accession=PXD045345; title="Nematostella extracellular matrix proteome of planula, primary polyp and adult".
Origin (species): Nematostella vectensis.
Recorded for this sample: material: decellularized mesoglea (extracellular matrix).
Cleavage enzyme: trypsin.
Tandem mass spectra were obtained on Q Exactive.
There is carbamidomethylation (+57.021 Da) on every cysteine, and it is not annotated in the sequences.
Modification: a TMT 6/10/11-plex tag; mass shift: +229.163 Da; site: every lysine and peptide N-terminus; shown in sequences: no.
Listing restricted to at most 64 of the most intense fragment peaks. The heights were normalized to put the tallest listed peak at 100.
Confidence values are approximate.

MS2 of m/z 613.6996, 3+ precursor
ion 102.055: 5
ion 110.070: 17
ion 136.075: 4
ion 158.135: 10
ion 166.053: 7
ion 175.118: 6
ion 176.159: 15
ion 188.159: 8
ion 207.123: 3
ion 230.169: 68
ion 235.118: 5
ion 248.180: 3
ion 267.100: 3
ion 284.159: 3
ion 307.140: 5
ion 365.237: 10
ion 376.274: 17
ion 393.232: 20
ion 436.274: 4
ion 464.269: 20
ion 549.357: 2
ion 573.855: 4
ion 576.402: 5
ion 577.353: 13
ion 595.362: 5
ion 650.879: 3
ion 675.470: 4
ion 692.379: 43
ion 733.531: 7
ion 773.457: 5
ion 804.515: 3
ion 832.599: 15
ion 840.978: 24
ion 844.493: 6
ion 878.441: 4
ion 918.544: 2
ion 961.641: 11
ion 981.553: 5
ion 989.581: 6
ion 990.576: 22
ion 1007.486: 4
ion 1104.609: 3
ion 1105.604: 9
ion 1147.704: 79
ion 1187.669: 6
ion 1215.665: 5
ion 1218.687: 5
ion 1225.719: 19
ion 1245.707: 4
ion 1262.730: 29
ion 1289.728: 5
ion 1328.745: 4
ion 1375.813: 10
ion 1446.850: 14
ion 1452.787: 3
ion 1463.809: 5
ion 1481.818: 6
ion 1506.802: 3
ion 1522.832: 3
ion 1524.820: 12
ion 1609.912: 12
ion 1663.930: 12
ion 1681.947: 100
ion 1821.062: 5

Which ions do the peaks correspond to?
102.06 imm E, 136.08 imm Y, 230.17 intact tag, 365.24 a1, 376.27 y1, 393.23 b1, 436.27 a2, 464.27 b2, 549.36 a3, 577.35 b3, 692.38 b4, 733.53 y2, 832.60 y3, 878.44 b6, 961.64 y4, 1007.49 b7, 1147.70 y6, 1245.71 y7-NH3, 1262.73 y7, 1375.81 y8, 1446.85 y9, 1463.81 b9

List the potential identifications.
YALN(deam)GEEVKK, almost certain, 99%

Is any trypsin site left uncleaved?
1 skipped, after K9.

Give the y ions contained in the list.
y1, y2, y3, y4, y6, y7, y8 and y9.